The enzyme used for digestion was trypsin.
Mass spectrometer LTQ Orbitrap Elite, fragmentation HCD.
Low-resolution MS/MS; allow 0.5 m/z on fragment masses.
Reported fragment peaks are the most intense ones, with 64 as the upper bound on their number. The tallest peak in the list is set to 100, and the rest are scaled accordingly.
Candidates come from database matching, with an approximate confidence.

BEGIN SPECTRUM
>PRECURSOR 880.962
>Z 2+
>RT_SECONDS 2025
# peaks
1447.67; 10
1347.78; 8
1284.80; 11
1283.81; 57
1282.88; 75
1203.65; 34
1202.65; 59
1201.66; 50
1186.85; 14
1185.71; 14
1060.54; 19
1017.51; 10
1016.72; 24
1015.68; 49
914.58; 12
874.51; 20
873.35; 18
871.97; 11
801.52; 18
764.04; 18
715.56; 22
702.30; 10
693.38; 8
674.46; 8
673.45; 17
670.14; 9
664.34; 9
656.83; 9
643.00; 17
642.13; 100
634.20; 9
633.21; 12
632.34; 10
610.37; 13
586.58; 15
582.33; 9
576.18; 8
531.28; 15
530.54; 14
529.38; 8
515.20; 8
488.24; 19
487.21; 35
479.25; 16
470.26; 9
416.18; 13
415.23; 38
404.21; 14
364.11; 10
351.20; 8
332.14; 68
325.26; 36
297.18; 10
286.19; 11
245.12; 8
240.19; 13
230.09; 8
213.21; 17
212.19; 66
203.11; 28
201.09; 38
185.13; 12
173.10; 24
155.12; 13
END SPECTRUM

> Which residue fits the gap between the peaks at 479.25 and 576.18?
The spacing comes out at 96.93. That corresponds to proline (P), residue mass 97.05.

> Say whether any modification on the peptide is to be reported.
Nope.

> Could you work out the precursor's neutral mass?
From (m/z − 1.00728) × 2 we get 1759.909 Da.

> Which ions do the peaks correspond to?
y12++ (642.13), y12 (1282.88), b3 (332.14), y12 isotope (1283.81), y9 (1015.68), y4 (487.21), b2 (203.11), y9 isotope (1016.72), y13++ (715.56), a10 (1060.54), y7 (801.52), y6 (673.45), b4 (479.25), y11 (1185.71), b6 (633.21), b2-H2O (185.13), y8 (914.58), y2-NH3 (286.19), prec-H2O++ (871.97), y4-NH3 (470.26), y6 isotope (674.46), b5 (576.18)

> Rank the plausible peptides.
SDEFPGITIQSVPSRK
Reliability: 99%

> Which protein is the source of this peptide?
Penicillin-binding protein 2 (Ccel_2560, B8I6C3, Ruminiclostridium cellulolyticum), residues 207 to 222.

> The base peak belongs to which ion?
Assignment for m/z 642.13: y12++, i.e. the last 12 residues (PGITIQSVPSRK), charge 2+.

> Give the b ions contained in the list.
b2, b3, b4, b5 and b6.

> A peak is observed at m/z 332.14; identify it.
Assignment for m/z 332.14: b3, i.e. the first 3 residues (SDE), charge 1+.